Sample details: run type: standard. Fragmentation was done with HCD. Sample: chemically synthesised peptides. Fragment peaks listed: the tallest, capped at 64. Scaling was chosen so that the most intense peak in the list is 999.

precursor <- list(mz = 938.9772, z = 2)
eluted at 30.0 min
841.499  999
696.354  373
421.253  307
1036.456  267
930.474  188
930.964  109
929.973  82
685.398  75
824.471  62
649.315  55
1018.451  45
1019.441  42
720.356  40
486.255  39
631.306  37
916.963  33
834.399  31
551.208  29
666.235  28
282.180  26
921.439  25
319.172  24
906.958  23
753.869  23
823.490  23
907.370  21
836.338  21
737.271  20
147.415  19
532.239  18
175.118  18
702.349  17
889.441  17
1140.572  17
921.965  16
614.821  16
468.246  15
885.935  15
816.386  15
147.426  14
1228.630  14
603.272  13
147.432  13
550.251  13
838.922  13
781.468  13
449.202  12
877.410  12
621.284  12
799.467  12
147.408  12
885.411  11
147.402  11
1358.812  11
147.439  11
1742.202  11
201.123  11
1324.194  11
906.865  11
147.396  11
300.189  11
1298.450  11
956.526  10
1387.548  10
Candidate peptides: {"VTVADYANSDPAVVRSGR": "99%"}
Modified residues: none; Molecular formula: C79H129N25O28
Labelled peaks: 175.118 y1 | 201.123 b2 | 282.180 b3-H2O | 300.189 b3 | 319.172 y3 | 449.202 internal VADY | 468.246 b5-H2O | 486.255 b5 | 614.821 y12²⁺ | 631.306 b6-H2O | 649.315 b6 | 696.354 y13²⁺ | 702.349 b7-H2O | 720.356 b7 | 753.869 y14²⁺ | 816.386 b8-H2O | 823.490 y8-H2O | 824.471 y8-NH3 | 834.399 b8 | 838.922 y16²⁺ | 841.499 y8 | 889.441 y17²⁺ | 921.439 b9 | 929.973 prec-H2O²⁺ | 930.474 prec-NH3²⁺ | 956.526 y9 | 1018.451 b10-H2O | 1019.441 b10-NH3 | 1036.456 b10 | 1140.572 y11-NH3 | 1228.630 y12